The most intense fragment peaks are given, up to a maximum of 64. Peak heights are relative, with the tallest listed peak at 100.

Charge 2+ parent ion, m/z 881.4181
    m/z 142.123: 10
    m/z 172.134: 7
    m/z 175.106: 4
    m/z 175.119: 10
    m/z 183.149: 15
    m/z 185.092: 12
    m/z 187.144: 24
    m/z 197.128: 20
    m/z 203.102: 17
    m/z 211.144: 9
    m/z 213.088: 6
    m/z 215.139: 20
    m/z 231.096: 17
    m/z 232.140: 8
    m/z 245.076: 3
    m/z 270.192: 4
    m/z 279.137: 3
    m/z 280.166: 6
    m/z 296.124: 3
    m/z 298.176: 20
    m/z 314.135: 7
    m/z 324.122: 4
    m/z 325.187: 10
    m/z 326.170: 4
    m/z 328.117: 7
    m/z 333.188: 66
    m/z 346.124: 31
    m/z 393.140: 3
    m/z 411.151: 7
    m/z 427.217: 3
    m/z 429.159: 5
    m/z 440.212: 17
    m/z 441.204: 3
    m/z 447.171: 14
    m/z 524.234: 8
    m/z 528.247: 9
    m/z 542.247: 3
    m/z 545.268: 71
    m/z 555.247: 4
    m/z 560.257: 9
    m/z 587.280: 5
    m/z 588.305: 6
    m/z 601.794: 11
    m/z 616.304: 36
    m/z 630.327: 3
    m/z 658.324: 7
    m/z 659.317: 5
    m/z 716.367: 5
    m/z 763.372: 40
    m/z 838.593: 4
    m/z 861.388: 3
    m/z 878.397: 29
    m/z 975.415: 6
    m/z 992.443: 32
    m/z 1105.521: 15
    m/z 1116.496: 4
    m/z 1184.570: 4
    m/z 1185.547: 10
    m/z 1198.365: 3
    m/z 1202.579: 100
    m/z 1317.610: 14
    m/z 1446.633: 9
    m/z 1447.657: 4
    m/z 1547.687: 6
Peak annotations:
- y1+ +R, 175.119
- y2+ +G, 232.140
- y3+ +T, 333.188
- y5+ +PD, 545.268
- y6+ +A, 616.304
- y7+ +F, 763.372
- y8+ +D, 878.397
- y9+ +N, 992.443
- y10+ +L, 1105.521
- y11+ +P, 1202.579
- y11++, 601.794
- y12+ +D, 1317.610
- y14+ +TE, 1547.687
- b2+ +IT, 215.139
- b5+ +TED, 560.257
- y5-NH3+, 528.247
- y9-NH3+, 975.415
- y11-H2O+, 1184.570
- y11-NH3+, 1185.547
- b2-H2O+, 197.128
- b3-H2O+, 298.176
- b4-H2O+, 427.217
- b5-H2O+, 542.247
- a2+, 187.144
- int. TT-CO, 175.106
- int. PL-CO, 183.149
- int. DP-CO, 185.092
- int. TT, 203.102
- int. PL, 211.144
- int. DP, 213.088
- int. TE, 231.096
- int. ED, 245.076
- int. PDT-H2O, 296.124
- int. PDT, 314.135
- int. PLN, 325.187
- int. DPL, 326.170
- int. TED-H2O, 328.117
- int. TED, 346.124
- int. DPLN, 440.212
- int. TTED, 447.171
- int. PLNDF, 587.280
- int. PLNDFA, 658.324
Proposed sequence: ITTEDPLNDFAPDTGR
Certainty: confident, 99%
Precursor mass error: -0.0 ppm; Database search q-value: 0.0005; Source protein: Pyruvate carboxylase (PTSG_12562, F2UEH3); Species: Salpingoeca rosetta

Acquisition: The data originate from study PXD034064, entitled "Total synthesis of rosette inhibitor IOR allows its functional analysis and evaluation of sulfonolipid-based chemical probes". Digestion of the proteins employed trypsin.